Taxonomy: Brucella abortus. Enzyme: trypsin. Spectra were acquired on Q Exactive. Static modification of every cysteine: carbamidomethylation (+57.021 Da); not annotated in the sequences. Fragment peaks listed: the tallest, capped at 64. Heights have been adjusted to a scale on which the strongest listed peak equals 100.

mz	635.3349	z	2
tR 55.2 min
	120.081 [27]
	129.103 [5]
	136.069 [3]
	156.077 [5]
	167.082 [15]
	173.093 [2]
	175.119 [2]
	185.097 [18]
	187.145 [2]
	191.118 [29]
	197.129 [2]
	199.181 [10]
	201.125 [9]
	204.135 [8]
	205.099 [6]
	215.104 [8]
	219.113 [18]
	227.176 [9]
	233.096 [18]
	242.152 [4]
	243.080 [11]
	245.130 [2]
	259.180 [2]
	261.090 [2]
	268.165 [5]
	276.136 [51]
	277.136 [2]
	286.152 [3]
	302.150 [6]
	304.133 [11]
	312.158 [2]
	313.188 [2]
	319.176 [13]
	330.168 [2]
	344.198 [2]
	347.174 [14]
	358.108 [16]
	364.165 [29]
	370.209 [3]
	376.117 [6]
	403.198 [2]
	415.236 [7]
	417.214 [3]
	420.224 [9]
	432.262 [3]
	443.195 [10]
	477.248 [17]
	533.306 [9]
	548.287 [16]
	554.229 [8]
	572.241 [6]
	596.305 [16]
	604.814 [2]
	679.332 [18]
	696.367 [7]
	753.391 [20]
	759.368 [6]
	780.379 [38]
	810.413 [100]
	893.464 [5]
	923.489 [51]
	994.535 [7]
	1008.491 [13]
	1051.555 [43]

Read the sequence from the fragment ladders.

For precursor m/z 635.3349 and charge 2+: neutral mass 1268.655 Da.

y fragments, read from the C-terminus, starting with one water and one proton (19.018):
y1 175.119: +156.101 = R
y3 319.176: +144.057 = a gap (could be G + S, in either order)
y4 420.224: +101.048 = T
y5 533.306: +113.082 = L/I
y6 696.367: +163.061 = Y
y7 753.391: +57.024 = G
y8 810.413: +57.022 = G
y9 923.489: +113.076 = L/I
y10 994.535: +71.046 = A
y11 1051.555: +57.020 = G
MH+ exceeds the last y ion by 218.11, corresponding to a gap (could be A + F, in either order)

The b series goes from the N-terminus, and its starting value is a proton (1.007):
b2 219.113: +218.106 = a gap (could be A + F, in either order)
b3 276.136: +57.023 = G
b4 347.174: +71.038 = A

What the steps support is [218.106 Da]GALGGYLT[144.057 Da]R; they leave the rest open. Read L as L or I.

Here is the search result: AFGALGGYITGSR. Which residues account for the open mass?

- AF: calculated 218.106, observed 218.106
- GS: calculated 144.053, observed 144.057
Total: 1268.651 Da calculated, 1268.655 Da from the precursor.

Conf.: secure
Matched peaks: y8 810.413, y9 923.489, b3 276.136, y11 1051.555, a2 191.118, Imm-F 120.081, y7 753.391, b2 219.113, b4 347.174, y3 319.176, y5 533.306, y4 420.224, y10 994.535, y6 696.367, y3-17 302.150, internal-FG 205.099, internal-GAL 242.152, y1 175.119, y4-17 403.198
Probable second peptide in the scan: EMDITMALCGK, charge 2, m/z 634.79; its peaks: y2 204.135, b2 261.090, y3 364.165, b3 376.117, y4 477.248, y5 548.287, y6 679.332, y7 780.379, y8 893.464, y9 1008.491